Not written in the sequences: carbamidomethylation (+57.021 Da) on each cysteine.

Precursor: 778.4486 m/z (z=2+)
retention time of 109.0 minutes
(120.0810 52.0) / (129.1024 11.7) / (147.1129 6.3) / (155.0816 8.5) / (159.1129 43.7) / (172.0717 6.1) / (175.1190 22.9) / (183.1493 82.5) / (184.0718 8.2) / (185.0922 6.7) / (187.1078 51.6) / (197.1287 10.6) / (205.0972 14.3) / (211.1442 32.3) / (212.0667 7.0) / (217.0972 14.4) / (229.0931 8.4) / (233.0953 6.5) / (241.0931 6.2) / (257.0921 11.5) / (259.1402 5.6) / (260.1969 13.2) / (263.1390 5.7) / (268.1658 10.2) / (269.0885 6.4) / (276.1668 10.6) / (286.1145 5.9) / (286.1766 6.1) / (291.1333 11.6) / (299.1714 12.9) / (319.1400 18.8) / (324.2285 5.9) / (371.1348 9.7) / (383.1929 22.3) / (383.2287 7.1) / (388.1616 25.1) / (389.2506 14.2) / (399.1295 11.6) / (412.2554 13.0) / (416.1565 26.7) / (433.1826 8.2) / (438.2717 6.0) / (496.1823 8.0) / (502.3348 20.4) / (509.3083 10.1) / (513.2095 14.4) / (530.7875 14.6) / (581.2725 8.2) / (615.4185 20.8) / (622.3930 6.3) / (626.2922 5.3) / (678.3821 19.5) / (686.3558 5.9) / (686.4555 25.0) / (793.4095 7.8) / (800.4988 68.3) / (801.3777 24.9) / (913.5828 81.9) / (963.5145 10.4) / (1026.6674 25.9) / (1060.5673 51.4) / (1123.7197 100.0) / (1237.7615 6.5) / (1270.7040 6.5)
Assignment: SVVPIPGLDFGVDLK
Assignment confidence: 90%
Modified residues: none
Monoisotopic mass: 1554.8657 Da
Precursor error: +10.9 ppm
Matched intensity: 28%
Bonds covered: 9 of 14
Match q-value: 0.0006
Measured neutral mass: 1554.883 Da
Matched peaks:
y1: 147.1129
y2: 260.1969
y6: 678.3821
y7: 793.4095
y9: 963.5145
y10: 1060.5673
y10^2: 530.7875
y12: 1270.7040
b2: 187.1078
b3: 286.1766
b4: 383.2287
y1-H2O: 129.1024
b3-H2O: 268.1658
a2: 159.1129
int(PGLD): 383.1929
imm(F): 120.0810

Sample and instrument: Sample source (organism): Staphylococcus aureus. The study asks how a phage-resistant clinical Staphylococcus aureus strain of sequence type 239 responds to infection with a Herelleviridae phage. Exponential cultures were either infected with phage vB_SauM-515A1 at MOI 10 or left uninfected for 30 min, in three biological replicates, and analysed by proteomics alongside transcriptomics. Sample details: strain: SA191REV (sequence type 239); material: cells; medium: LB. Protein cleavage by trypsin. Spectrometer: Q Exactive HF.